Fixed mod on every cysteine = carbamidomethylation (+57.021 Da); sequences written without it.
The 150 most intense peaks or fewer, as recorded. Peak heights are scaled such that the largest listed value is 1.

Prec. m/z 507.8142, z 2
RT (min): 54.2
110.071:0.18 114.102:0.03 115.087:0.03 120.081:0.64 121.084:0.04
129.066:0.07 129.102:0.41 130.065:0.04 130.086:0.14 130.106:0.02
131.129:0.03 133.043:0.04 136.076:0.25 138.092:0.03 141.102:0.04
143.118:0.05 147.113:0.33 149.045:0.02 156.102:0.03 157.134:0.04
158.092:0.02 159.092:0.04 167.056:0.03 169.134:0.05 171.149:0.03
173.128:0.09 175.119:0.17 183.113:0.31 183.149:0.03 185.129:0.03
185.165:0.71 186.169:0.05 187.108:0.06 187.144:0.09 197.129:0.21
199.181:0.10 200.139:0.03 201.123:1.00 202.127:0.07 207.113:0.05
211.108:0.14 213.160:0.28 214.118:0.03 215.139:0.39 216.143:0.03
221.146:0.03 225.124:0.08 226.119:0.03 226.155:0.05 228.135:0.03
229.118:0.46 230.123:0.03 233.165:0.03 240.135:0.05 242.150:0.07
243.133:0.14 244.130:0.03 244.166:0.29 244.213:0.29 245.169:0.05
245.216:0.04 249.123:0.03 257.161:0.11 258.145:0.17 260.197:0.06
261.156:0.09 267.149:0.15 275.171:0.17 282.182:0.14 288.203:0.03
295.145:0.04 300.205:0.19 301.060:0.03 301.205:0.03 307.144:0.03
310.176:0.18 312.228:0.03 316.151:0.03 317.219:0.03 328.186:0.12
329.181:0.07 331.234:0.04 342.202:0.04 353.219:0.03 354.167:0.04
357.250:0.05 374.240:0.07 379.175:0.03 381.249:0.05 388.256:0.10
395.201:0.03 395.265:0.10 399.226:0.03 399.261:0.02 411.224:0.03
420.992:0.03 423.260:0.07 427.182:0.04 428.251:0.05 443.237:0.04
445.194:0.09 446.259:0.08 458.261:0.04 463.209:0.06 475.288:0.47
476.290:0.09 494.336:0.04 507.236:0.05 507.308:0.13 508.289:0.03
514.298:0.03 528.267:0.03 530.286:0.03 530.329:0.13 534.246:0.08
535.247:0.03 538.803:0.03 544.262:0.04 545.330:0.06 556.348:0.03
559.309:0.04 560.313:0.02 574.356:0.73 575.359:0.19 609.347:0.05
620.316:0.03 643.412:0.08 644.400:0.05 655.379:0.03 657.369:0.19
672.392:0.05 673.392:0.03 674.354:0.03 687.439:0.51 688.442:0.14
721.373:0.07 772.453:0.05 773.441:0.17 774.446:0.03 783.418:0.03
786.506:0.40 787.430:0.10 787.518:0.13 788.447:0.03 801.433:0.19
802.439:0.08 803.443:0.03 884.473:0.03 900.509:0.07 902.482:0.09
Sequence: EVVIVSLQK (prob. 99%)
Mods: none
Chemical formula: C46H83N11O14
Monoisotopic mass: 1013.6121 Da
Precursor mass error: +1.7 ppm
Matched intensity: 39%
Backbone bonds with an ion: 7 of 8
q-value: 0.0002
Stretches of unproven order: E1-V2
Interpreted peaks:
129.102  y1-H2O
130.086  y1-NH3
130.106  y1-H2O M+1
147.113  y1
201.123  a2
202.127  a2 M+1
211.108  b2-H2O
229.118  b2
230.123  b2 M+1
257.161  y2-H2O
258.145  y2-NH3
275.171  y2
310.176  b3-H2O
312.228  VVI internal
328.186  b3
329.181  SLQ internal
388.256  y3
399.261  VIVS internal
423.260  b4-H2O
428.251  VSLQ internal
458.261  y4-NH3
475.288  y4
476.290  y4 M+1
556.348  y5-H2O
574.356  y5
575.359  y5 M+1
687.439  y6
688.442  y6 M+1
786.506  y7
Looks chimeric with: IVEISDIPK, 2+, precursor 507.30. Ions: b2 213.160, y2 244.166, b3 342.202, y3 357.250, y5 559.309, y6 672.392, y7 801.433, y8 900.509

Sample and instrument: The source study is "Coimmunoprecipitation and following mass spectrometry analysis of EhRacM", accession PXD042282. The sample under study is from Entamoeba histolytica HM-1:IMSS. Sample details: strain: HM-1:IMSS; material: trophozoites; genotype: HA-EhRacM overexpression; treatment: DSP crosslinking; medium: BIS medium; extract: anti-HA co-immunoprecipitation eluate. Protease used: trypsin. The instrument was Orbitrap Fusion Lumos.